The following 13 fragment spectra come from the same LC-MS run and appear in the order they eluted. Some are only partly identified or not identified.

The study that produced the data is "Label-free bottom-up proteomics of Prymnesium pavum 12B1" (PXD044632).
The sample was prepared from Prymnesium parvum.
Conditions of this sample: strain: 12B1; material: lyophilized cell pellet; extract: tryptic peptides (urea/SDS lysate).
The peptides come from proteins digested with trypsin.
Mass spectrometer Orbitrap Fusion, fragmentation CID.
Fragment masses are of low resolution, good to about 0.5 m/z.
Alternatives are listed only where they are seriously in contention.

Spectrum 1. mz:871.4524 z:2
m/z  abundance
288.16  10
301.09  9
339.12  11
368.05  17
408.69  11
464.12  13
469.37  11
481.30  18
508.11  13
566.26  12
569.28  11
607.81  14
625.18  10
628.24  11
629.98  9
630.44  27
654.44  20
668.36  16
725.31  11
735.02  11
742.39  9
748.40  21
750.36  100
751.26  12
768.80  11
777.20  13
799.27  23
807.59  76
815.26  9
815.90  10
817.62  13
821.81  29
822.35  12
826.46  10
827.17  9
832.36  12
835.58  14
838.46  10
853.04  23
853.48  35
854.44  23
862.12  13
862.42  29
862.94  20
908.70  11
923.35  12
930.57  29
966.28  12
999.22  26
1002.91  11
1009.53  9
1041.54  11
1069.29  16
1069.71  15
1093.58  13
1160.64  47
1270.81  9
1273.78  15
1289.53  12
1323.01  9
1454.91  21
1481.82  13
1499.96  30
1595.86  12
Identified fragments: 288.16 y2; 930.57 y7; 1160.64 y9; 1273.78 y10; 1499.96 y12; 750.36 y12++; 469.37 b5; 1069.71 b10; 1454.91 b13; 1481.82 y12-H2O; 1041.54 y8-H2O or a10; 862.42 prec-H2O++
What it could be:
- GGKPELTEEQKQEIR: 0.90
Precursor mass error: -6.0 ppm
Intensity explained: 29%
Bond coverage: 6 of 14
Protein's organism: Prymnesium parvum

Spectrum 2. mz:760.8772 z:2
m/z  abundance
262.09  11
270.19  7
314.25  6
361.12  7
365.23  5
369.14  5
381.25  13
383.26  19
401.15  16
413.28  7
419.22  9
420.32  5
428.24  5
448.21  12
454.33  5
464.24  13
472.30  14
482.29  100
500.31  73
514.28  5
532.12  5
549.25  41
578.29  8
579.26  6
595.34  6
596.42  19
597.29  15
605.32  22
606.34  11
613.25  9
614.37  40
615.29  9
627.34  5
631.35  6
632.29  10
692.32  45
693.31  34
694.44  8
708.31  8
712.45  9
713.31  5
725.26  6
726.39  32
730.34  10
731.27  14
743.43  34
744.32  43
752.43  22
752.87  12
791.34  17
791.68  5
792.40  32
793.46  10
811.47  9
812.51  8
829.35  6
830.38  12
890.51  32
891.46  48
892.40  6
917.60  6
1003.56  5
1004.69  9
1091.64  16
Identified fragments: 419.22 y5; 605.32 y7; 692.32 y8; 791.34 y9; 890.51 y10; 1003.56 y11; 631.35 b7; 730.34 b8; 829.35 b9; 314.25 y4-H2O; 401.15 y5-H2O; 413.28 b5-H2O; 500.31 b6-H2O; 613.25 b7-H2O; 614.37 b7-NH3; 712.45 b8-H2O; 811.47 b9-H2O; 606.34 y7 M+1; 615.29 b7-NH3 M+1
What it could be:
- TGGSQSIVVSGESGAGK: 0.90
Precursor mass error: -5.2 ppm
Intensity explained: 32%
Bond coverage: 6 of 16
Protein's organism: Prymnesium parvum

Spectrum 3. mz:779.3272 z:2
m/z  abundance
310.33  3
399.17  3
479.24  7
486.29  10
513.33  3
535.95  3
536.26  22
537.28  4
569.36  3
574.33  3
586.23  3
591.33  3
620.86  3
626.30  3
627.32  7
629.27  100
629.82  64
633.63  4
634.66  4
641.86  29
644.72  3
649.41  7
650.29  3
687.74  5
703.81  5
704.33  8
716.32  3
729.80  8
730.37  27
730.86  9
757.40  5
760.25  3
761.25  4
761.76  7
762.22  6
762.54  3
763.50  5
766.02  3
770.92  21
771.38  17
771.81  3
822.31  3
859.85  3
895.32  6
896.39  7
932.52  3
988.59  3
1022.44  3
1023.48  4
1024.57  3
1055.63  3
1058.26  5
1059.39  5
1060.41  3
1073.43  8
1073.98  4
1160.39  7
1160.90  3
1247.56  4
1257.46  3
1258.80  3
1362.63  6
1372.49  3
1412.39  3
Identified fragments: 479.24 y4; 536.26 y5; 649.41 y6; 895.32 y8; 729.80 y13++; 399.17 b4; 1022.44 b9; 760.25 b7-H2O; 537.28 y5 M+1; 650.29 y6 M+1
What it could be:
- VPDSTYDMIGGC[Carbamidomethyl]DK: 0.90
Precursor mass error: -5.7 ppm
Intensity explained: 13%
Bond coverage: 6 of 13
Protein's organism: Prymnesium parvum

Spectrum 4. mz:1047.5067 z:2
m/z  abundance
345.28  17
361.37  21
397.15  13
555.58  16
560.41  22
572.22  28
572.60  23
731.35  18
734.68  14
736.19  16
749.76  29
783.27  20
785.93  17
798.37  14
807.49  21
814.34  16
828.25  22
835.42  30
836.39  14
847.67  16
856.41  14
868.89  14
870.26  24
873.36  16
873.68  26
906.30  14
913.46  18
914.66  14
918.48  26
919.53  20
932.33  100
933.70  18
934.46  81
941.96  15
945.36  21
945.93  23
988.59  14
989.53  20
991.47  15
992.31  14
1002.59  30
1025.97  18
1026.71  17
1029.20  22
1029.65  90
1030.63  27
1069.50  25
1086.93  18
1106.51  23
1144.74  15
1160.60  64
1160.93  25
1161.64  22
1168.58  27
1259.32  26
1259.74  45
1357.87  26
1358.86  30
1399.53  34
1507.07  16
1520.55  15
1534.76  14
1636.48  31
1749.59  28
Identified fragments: 345.28 y3; 560.41 y5; 873.68 y8; 988.59 y9; 1160.60 y11; 1259.74 y12; 1358.86 y13; 736.19 b6; 835.42 b7; 934.46 b8; 991.47 b9; 1106.51 b10; 1534.76 b14; 856.41 y8-NH3; 807.49 a7; 836.39 b7 M+1
What it could be:
- FGKDC[Carbamidomethyl]QVVGDDLTVTNPTK: 0.99
Precursor mass error: -5.3 ppm
Intensity explained: 28%
Bond coverage: 8 of 18
Protein's organism: Prymnesium parvum

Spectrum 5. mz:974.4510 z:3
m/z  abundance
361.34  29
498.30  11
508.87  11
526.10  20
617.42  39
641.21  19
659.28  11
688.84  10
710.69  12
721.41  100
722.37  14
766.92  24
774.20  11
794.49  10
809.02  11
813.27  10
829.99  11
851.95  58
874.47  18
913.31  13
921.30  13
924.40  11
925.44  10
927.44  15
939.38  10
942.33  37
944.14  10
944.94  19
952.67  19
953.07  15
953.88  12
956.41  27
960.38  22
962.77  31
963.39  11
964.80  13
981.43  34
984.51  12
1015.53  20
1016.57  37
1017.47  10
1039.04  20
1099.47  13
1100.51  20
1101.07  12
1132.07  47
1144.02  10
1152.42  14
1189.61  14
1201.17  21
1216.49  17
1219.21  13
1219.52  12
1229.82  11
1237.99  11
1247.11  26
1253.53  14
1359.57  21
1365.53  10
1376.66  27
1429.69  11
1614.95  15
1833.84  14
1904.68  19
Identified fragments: 617.42 y6; 1015.53 y10; 1376.66 y13; 688.84 y13++; 766.92 y14++; 851.95 y16++; 953.07 y18++; 981.43 y19++; 1039.04 y20++; 1132.07 y21++; 1189.61 y22++; 1247.11 y23++; 874.47 y24+++; 659.28 b7; 960.38 b9; 1219.52 b12; 1253.53 b24++; 1359.57 b26++; 1099.47 y11-NH3; 944.14 y18-H2O++; 641.21 b7-H2O; 942.33 b9-H2O; 1144.02 b22-H2O++; 1201.17 b23-H2O++
What it could be:
- EGGGKDDWDGSDAVRPYTPVSDNSVLGK: 0.90
Precursor mass error: -5.6 ppm
Intensity explained: 44%
Bond coverage: 14 of 27
Protein's organism: Prymnesium parvum

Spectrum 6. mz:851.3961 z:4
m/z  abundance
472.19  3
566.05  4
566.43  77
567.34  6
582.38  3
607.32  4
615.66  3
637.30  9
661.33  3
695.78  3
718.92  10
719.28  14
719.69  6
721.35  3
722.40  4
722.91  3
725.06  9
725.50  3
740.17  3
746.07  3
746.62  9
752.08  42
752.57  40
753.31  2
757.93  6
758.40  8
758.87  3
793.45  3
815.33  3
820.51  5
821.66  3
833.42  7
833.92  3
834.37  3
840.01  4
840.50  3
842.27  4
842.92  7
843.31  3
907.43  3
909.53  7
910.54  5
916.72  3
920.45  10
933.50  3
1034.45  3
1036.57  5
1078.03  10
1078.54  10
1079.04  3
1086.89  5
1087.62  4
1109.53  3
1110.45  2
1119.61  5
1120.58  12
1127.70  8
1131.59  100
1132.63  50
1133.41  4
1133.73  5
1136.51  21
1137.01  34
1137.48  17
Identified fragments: 637.30 y6; 920.45 y9; 1034.45 y11; 1131.59 y12; 725.06 b19+++; 1137.01 b20++; 1078.03 b19-H2O++; 1127.70 b20-H2O++; 566.43 y5 or y12++; 719.28 y7-NH3 or b19-H2O+++; 1132.63 y12 M+1
What it could be:
- TIFHSHFPNNNYGNGIEETVPGGPSVAC[Carbamidomethyl]STAK: 0.90
Precursor mass error: -5.3 ppm
Intensity explained: 49%
Bond coverage: 5 of 31
Protein's organism: Prymnesium parvum

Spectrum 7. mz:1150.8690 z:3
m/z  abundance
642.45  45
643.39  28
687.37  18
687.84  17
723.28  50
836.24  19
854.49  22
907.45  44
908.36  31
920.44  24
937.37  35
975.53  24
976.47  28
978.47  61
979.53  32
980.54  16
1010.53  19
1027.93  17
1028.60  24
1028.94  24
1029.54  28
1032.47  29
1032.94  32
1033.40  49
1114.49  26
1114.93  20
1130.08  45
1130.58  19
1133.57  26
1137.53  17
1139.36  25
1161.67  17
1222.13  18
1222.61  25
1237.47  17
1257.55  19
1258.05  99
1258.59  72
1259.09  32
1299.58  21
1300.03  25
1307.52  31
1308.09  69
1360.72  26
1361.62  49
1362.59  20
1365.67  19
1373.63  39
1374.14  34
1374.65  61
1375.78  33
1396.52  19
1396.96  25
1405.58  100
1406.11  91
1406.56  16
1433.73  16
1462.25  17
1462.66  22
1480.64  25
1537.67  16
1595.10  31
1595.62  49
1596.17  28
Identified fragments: 975.53 y8; 1373.63 y12; 687.37 y12++; 1405.58 y25++; 937.37 y25+++; 642.45 b6; 854.49 b8; 1137.53 b10-NH3; 1299.58 y23++ or b11-H2O
What it could be:
- ATLDKLPDWNYDGSSTNQAPGEDSEVIM[Oxidation]KPR: 0.60

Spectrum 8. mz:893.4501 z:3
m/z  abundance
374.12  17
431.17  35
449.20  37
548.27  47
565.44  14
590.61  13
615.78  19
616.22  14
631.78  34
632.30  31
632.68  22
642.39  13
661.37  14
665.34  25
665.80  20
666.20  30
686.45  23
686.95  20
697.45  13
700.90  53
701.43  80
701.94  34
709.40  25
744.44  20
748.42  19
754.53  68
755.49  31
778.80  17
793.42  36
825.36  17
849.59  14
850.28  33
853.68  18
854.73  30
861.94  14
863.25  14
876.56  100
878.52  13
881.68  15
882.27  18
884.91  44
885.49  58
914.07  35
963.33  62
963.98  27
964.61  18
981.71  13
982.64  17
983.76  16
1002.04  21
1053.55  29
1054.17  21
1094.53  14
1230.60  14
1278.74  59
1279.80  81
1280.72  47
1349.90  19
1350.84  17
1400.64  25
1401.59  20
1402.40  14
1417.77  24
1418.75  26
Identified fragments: 697.45 y7; 754.53 y8; 853.68 y9; 981.71 y10; 1278.74 y13; 1349.90 y14; 793.42 y16++; 548.27 y17+++; 1053.55 y21++; 1230.60 b12; 615.78 b12++; 665.34 b13++; 1400.64 b14; 700.90 b14++; 849.59 b17++; 963.33 b19++; 964.61 y10-NH3; 982.64 b20-H2O++; 755.49 y8 M+1; 1350.84 y14 M+1; 1401.59 b14 M+1
What it could be:
- FSGGSHGFC[Carbamidomethyl]VGHVAPEAQVGGPIALVK: 0.90
Precursor mass error: -5.6 ppm
Intensity explained: 34%
Bond coverage: 10 of 26
Protein's organism: Prymnesium parvum

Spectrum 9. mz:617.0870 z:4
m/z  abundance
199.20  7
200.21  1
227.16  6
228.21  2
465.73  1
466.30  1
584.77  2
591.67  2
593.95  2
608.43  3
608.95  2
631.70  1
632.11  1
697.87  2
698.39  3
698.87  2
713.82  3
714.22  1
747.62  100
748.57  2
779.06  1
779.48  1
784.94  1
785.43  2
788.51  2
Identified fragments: 697.87 y13++; 227.16 b2; 199.20 a2
What it could be:
- LITDMLAANKPVAAVC[Carbamidomethyl]HGPIVFK: 0.90
Precursor mass error: -5.9 ppm
Intensity explained: 10%
Bond coverage: 2 of 22
Protein's organism: Prymnesium parvum

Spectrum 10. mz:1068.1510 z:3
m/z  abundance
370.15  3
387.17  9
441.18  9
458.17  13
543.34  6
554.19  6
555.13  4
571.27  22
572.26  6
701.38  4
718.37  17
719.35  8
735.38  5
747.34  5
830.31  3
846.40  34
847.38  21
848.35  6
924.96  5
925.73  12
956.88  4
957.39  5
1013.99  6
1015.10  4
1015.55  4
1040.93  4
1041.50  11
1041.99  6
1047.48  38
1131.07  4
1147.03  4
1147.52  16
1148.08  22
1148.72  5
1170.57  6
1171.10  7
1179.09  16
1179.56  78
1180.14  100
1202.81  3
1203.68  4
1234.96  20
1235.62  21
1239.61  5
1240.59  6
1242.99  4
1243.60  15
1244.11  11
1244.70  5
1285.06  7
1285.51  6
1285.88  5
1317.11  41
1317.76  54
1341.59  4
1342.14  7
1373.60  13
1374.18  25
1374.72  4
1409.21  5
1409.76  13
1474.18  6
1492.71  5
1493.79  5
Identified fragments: 1239.61 y10; 1492.71 y13; 956.88 y17++; 1179.09 y21++; 1242.99 y22++; 1373.60 y24++; 387.17 b3; 458.17 b4; 571.27 b5; 718.37 b6; 846.40 b7; 441.18 b4-NH3; 1041.99 b19-H2O++; 572.26 b5 M+1; 719.35 b6 M+1; 847.38 b7 M+1; 1493.79 y13 M+1
What it could be:
- C[Carbamidomethyl]PEALFQPSFLGM[Oxidation]ESPGVHETTYNSIM[Oxidation]K: 0.90
Precursor mass error: -4.5 ppm
Intensity explained: 24%
Bond coverage: 8 of 27

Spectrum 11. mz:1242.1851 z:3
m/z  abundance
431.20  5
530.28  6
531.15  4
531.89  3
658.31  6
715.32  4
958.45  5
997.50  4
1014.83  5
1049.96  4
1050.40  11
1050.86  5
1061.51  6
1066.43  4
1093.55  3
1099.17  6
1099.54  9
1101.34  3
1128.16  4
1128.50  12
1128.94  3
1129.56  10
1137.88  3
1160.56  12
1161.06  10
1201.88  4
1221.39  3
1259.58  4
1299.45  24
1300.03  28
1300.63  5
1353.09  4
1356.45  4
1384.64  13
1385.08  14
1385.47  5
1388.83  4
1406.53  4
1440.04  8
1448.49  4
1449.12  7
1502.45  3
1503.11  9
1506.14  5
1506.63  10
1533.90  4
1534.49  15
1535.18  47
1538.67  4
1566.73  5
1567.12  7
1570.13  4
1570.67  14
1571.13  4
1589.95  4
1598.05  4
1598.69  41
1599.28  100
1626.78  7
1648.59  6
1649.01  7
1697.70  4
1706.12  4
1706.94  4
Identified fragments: 1061.51 y9; 1050.40 y18++; 1299.45 y22++; 1534.49 y27++; 431.20 b4; 530.28 b5; 658.31 b7; 715.32 b8; 958.45 b10; 1128.50 b12; 1259.58 b13; 1406.53 b14; 1626.78 b16; 1697.70 b17; 997.50 b11-H2O
What it could be:
- SDLDVGAGDQGIMFGYASDETENC[Carbamidomethyl]MPLTHM[Oxidation]M[Oxidation]ATK: 0.75
- SDLDVGAGDQGIMFGYASDETENC[Carbamidomethyl]M[Oxidation]PLTHMM[Oxidation]ATK: 0.05
- SDLDVGAGDQGIMFGYASDETENC[Carbamidomethyl]M[Oxidation]PLTHM[Oxidation]MATK: 0.05
Same sequence; the site is what is uncertain.
Protein's organism: Prymnesium parvum

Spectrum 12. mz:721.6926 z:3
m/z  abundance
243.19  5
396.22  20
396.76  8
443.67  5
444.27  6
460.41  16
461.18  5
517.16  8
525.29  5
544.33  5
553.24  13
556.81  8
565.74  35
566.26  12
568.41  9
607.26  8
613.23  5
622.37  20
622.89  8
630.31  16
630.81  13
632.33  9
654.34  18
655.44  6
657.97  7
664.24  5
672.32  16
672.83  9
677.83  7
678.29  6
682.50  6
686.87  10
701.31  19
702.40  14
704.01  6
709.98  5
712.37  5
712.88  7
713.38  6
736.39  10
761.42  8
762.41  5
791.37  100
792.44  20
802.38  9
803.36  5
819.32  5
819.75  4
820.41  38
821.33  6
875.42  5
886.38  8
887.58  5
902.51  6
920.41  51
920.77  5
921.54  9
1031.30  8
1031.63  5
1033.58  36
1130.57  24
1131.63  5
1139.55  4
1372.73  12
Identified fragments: 460.41 y4; 607.26 y5; 791.37 y7; 396.22 y7++; 920.41 y8; 1033.58 y9; 672.32 y12++; 243.19 b2; 820.41 b7; 1031.63 b9; 1130.57 b10; 565.74 b10++; 622.37 b11++; 1372.73 b12; 686.87 b12++; 701.31 b6-H2O; 802.38 b7-H2O; 556.81 b10-H2O++; 677.83 b12-H2O++; 544.33 a5; 821.33 b7 M+1; 1131.63 b10 M+1
What it could be:
- QNVETFTPNVIEPSFGIDR: 0.90
Precursor mass error: -3.9 ppm
Intensity explained: 58%
Bond coverage: 8 of 18
Protein's organism: Prymnesium parvum

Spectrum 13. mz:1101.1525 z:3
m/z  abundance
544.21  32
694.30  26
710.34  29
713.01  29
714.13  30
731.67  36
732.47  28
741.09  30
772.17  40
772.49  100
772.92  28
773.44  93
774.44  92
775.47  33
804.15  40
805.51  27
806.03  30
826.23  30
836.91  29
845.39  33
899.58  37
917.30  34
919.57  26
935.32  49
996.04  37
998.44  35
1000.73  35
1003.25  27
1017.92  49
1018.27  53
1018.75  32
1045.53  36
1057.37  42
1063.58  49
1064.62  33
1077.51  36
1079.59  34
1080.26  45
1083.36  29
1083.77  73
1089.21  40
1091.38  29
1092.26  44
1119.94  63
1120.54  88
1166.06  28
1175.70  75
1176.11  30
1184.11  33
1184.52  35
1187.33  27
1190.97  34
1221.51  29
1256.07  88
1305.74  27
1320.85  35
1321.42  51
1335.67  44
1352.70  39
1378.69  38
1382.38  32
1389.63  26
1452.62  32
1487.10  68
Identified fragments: 731.67 y7; 919.57 y9; 1063.58 y11; 1221.51 y13; 1335.67 y15; 836.91 y18++; 1018.27 y21++; 1091.38 y22++; 1184.52 y24++; 1320.85 y26++; 1487.10 y29++; 935.32 b8; 1305.74 b26-H2O++; 1119.94 b21++ or y23++; 1064.62 y11 M+1
What it could be:
- EAEGC[Carbamidomethyl]DC[Carbamidomethyl]LQGFNM[Oxidation]THSLGGGTGSGMGTLLISK: 0.90
Precursor mass error: -4.9 ppm
Intensity explained: 23%
Bond coverage: 11 of 31